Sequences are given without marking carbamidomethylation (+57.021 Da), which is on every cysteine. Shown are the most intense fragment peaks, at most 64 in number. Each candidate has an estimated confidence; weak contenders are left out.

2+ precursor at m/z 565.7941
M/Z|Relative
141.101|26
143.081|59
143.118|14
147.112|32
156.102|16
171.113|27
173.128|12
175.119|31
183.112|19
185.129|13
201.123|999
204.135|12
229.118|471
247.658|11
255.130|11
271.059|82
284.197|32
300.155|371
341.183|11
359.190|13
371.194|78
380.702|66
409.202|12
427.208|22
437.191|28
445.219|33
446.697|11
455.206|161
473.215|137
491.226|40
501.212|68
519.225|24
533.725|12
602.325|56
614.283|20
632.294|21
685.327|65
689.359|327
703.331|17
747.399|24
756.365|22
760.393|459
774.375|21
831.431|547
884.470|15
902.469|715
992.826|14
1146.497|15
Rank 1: DIAAASSRPDK (99%)
Modifications: none; Theoretical neutral mass: 1129.5728 Da; Precursor error: +0.8 ppm; Share of listed intensity explained: 80%; Bonds covered: 7 of 10; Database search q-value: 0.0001; From protein: Trifunctional enzyme subunit alpha, mitochondrial (ech-1.2, Q9GYT0); Organism: Caenorhabditis elegans; Precursor neutral mass: 1129.574 Da; Stretches of unproven order: D1-I2, S7-R8, P9-D10
Annotated peaks:
- 143.081: int(AA)
- 147.112: y1
- 185.129: int(IA)
- 201.123: a2
- 229.118: b2
- 300.155: b3
- 341.183: y3-H2O
- 359.190: y3
- 371.194: b4
- 380.702: y7++
- 602.325: y5
- 689.359: y6
- 760.393: y7
- 831.431: y8
- 902.469: y9

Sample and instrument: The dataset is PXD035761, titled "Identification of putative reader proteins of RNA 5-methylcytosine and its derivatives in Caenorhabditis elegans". Species of origin: Caenorhabditis elegans. Conditions of this sample: material: whole worm lysate, RNA bait pulldown; time: gravid adult; medium: NGM plates with E. coli HB101. Digestion enzyme: trypsin. For these measurements the instrument was Q Exactive. These are deconvoluted peaks, so an ion of higher charge, the precursor included, can appear at its 1+ m/z.